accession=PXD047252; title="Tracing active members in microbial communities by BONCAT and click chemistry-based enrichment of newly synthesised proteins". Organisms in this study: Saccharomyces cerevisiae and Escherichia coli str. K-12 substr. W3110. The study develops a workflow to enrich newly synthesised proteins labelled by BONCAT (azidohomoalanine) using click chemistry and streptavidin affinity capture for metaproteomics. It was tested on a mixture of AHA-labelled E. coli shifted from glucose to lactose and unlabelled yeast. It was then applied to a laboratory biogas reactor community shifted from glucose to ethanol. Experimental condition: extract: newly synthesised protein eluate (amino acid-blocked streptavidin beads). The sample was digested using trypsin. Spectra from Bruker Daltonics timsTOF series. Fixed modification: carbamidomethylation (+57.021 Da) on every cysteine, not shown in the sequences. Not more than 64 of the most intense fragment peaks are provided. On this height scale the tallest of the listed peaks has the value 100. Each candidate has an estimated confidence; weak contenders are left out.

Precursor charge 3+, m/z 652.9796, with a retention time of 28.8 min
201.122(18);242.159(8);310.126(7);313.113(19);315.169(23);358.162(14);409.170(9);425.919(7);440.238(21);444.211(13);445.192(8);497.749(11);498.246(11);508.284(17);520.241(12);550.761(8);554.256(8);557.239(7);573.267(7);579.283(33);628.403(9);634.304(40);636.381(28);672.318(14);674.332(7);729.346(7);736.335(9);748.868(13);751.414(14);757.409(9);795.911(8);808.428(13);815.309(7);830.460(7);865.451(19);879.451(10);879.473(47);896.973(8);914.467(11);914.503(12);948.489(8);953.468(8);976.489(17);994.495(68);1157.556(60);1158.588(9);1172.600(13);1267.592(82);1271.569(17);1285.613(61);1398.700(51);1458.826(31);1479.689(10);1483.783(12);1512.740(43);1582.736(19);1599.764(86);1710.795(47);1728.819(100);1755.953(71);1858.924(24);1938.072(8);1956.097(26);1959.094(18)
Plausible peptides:
* DIESNLQYDAGDKGIYR [99%]
Molecular formula: C84H129N23O31
Monoisotopic mass: 1955.9225 Da
Precursor mass error: -2.8 ppm
Intensity explained: 66%
Cleavages seen: 12 of 16
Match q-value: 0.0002
Organism: Escherichia coli
Neutral mass: 1955.917 Da
Termini: one end was not made by the enzyme
Order taken from the database: D1-I2, G14-R17
Fragment annotation: 1728.819 [y15] | 1599.764 [y14] | 1267.592 [y11-H2O] | 994.495 [y9] | 1285.613 [y11] | 1157.556 [y10] | 1398.700 [y12] | 879.473 [y8] | 1710.795 [y15-H2O] | 1512.740 [y13] | 634.304 [y11-H2O^2] | 579.283 [y10^2] | 636.381 [y5] | 440.238 [y8^2] | 1582.736 [y14-NH3] | 201.122 [a2] | 976.489 [y9-H2O] | 508.284 [y4] | 358.162 [b3] | 672.318 [b6] | 751.414 [y6] | 444.211 [int(IESN)] | 808.428 [y7] | 520.241 [int(LQYD)] | 497.749 [y9^2] | 498.246 [y9^2 isotope] | 445.192 [b4]